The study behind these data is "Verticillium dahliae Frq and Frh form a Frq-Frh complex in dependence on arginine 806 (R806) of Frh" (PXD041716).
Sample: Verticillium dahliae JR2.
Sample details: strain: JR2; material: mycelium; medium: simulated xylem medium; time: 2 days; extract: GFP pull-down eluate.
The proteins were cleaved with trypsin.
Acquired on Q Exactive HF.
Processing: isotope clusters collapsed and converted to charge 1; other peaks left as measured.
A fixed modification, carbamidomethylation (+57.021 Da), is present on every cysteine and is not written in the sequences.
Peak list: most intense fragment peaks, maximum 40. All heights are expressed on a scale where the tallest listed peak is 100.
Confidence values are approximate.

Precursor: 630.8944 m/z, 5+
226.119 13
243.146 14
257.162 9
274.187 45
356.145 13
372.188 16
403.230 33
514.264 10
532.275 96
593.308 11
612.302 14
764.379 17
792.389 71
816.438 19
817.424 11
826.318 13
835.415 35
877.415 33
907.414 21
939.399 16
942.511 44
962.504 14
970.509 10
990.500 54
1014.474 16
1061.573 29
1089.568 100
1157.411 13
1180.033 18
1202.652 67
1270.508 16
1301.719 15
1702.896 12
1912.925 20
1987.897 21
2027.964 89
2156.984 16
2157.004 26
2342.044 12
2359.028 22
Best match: NKEPVHGDLVLVQHEGCDESDYPEEVR [confident]
Elemental formula: C133H204N38O49S
Share of listed intensity explained: 74%
Backbone bonds with an ion: 15 of 26
Protein: Peptide hydrolase (BJF96_g6525, A0A2J8EW69)
Protein positions: 123-149
Organism: Verticillium dahliae
Order taken from the database: N1-K2, P4-D8, Q13-C17, Y22-P23, V26-R27
What each peak is:
mz,ion
274.187,y2
403.230,y3
532.275,y4
792.389,y6
907.414,y7
243.146,b2
372.188,b3
877.415,b8
990.500,b9
1089.568,b10
1202.652,b11
1301.719,b12
1912.925,b17
2027.964,b18
2157.004,b19
1180.033,b21(2+)
257.162,y2-17
514.264,y4-18
612.302,y5-17
226.119,b2-17
2342.044,b21-17
962.504,a9
1061.573,a10
356.145,int. PEE